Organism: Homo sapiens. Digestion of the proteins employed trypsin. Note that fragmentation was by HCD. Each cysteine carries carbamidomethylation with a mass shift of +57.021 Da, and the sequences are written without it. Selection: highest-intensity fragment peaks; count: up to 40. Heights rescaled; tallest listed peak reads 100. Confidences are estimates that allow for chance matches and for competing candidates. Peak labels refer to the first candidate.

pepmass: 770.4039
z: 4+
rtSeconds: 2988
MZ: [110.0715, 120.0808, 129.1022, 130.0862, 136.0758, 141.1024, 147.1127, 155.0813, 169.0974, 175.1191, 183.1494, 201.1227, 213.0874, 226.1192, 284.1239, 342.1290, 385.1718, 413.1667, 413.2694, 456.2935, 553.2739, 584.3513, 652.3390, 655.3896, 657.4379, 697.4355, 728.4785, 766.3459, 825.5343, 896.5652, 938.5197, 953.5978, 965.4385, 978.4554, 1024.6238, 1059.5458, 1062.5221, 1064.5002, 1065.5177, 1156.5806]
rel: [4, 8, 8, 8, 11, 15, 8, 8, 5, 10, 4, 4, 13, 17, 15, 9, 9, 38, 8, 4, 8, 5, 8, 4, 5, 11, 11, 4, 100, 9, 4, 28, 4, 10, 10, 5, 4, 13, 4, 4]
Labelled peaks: 110.0715 immonium H, 129.1022 y1-H2O, 130.0862 y1-NH3, 141.1024 a2, 147.1127 y1, 169.0974 b2, 213.0874 int PD, 226.1192 int PQ, 284.1239 b3, 342.1290 int PDE, 385.1718 a4, 413.1667 b4, 413.2694 y7(2+), 553.2739 int PQQAQ, 652.3390 int PQQAQV, 657.4379 y5, 728.4785 y6, 825.5343 y7, 896.5652 y8, 953.5978 y9, 965.4385 b9, 978.4554 b17(2+), 1024.6238 y10, 1064.5002 b10
Peptide: APDEPQQAQVPHVWGWEVAGAPALRLQK (98%)
PTMs: none
Calculated mass: 3077.5835 Da
Matched intensity: 80%
Backbone bonds with an ion: 13 of 27
Species: Homo sapiens
Residues whose order the peaks leave open: A1-P2, P5-Q9, P11-E17, L24-Q27